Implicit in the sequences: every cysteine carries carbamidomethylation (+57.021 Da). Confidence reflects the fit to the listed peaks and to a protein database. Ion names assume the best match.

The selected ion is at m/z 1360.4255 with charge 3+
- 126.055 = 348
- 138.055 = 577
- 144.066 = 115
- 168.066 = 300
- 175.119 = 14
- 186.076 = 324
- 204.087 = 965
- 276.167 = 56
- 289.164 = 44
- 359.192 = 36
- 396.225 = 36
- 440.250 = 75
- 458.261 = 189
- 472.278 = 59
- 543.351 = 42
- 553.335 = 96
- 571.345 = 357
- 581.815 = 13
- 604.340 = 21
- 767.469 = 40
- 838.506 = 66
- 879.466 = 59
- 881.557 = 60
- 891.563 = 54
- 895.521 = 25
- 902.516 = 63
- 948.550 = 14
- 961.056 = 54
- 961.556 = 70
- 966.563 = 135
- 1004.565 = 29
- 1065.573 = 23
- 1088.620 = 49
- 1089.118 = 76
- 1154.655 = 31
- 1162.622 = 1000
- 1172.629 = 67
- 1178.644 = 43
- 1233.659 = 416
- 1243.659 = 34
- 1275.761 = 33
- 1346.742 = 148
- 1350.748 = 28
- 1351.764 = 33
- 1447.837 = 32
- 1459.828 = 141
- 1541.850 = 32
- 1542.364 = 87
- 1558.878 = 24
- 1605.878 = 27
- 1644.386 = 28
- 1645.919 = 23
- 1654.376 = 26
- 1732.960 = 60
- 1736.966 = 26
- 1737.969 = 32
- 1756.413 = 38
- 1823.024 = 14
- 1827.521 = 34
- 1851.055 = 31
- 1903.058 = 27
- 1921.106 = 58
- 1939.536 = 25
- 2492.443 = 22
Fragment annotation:
175.119: y1 +R
276.167: y2 +T
604.340: y5 +QTV
879.466: y7 +FQ
1065.573: y9 +SV
1162.622: y10 +P
581.815: y10 2+
1233.659: y11 +A
1346.742: y12 +L
1459.828: y13 +L
1645.919: y15 +SV
1732.960: y16 +S
1903.058: y18 +AV
396.225: b3 +[+42.0106]-QPK
966.563: b9
1089.118: b22 2+
948.550: b9-H2O
1542.364: b32-H2O 2+
359.192: int LSSA
Top candidate: [+42.0106]-QPKVLSSAIQVAGAPLVTATTTAVSSVLLAPSVFQQTVTR
Reliability: fairly high
Modifications: acetylation on the N-terminus
Chemical formula: C182H308N48O57
Precursor error: -3.2 ppm
Bonds covered: 14 of 39
Measured neutral mass: 4078.255 Da
Order taken from the database: Q1-K3, V4-I9, Q10-T22, A23-V24, S26-V27, S32-V33, F34-Q35, Q36-V38

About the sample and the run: The sample comes from Homo sapiens. Conditions of this sample: material: cells; strain: 143B.TK- and its rho0 derivative (mixed); method: SILAC labelling, Q Exactive; silac mix: rho0 cells versus parental 143B.TK- cells. Spectra were acquired by HCD fragmentation.